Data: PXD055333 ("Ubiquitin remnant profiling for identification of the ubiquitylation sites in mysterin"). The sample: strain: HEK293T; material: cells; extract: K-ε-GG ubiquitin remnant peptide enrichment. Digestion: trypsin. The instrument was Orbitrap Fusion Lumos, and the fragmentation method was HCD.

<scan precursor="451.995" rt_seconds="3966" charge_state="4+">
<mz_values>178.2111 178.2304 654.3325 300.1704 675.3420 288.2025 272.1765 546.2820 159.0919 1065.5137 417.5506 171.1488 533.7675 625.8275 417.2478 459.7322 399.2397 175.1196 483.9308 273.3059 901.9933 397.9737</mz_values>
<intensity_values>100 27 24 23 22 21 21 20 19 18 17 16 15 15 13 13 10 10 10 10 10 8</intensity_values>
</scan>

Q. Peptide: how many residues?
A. 13 amino acid residues.

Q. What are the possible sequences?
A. LWVVK(gg)FDKEEEIR [good] / LWVVKFDK(gg)EEEIR [speculative]
These differ only in where the modification sits.

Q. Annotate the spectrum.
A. y1 (175.1196), y2 (288.2025), y3 (417.2478), y4 (546.2820), y5 (675.3420), y7++ (459.7322), y8 (1065.5137), y9++ (654.3325), b2 (300.1704), b3 (399.2397), a2 (272.1765), W immonium (159.0919)

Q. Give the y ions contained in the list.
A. y1, y2, y3, y4, y5, y7, y8 and y9.

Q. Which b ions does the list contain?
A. b2 and b3.

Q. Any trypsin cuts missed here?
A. 1, located after K8.